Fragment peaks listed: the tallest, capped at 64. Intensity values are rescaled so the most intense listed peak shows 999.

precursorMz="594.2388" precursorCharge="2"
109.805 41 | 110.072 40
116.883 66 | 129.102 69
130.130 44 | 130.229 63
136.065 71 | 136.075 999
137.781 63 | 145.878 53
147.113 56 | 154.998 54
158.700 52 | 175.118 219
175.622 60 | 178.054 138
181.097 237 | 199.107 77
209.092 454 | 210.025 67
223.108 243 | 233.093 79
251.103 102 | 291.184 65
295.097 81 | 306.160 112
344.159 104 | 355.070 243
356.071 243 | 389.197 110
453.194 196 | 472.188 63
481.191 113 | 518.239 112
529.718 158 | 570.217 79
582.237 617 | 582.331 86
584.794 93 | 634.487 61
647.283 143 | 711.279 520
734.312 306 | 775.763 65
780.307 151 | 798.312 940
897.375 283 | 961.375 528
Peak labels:
136.075,immonium Y
175.118,y1
199.107,a2
209.092,b2-H2O
223.108,int YS-CO
233.093,int YS-H2O
251.103,int YS
306.160,y2
389.197,y3-CH4SO
453.194,y3
472.188,y7-H2O++
481.191,y7++
518.239,y4-CH4SO
529.718,y8++
582.237,y4
647.283,y5-CH4SO
711.279,y5
734.312,y6-CH4SO
780.307,y6-H2O
798.312,y6
897.375,y7-CH4SO
961.375,y7
Hits:
#1 EPYSEEM(ox)MR (strong)
#2 EPYSEEMM(ox)R (very weak)
Too few site-determining ions to place the modification firmly.
Backbone bonds with an ion: 8 of 8 | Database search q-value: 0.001 | Taxon: Mus musculus | Neutral mass: 1186.463 Da | Order not fixed by the main ion series: none

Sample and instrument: The specimen is from Mus musculus. Sample conditions: strain: GC-1 spermatogonial cell line; material: cell lysate; genotype: Flag-SENP8 overexpression; extract: anti-Flag immunoprecipitation, in-gel digest. Proteolysis: trypsin. The instrument in this experiment was Orbitrap Fusion Lumos. Multiply charged fragments may be listed at their singly charged m/z, since the data were charge-deconvoluted.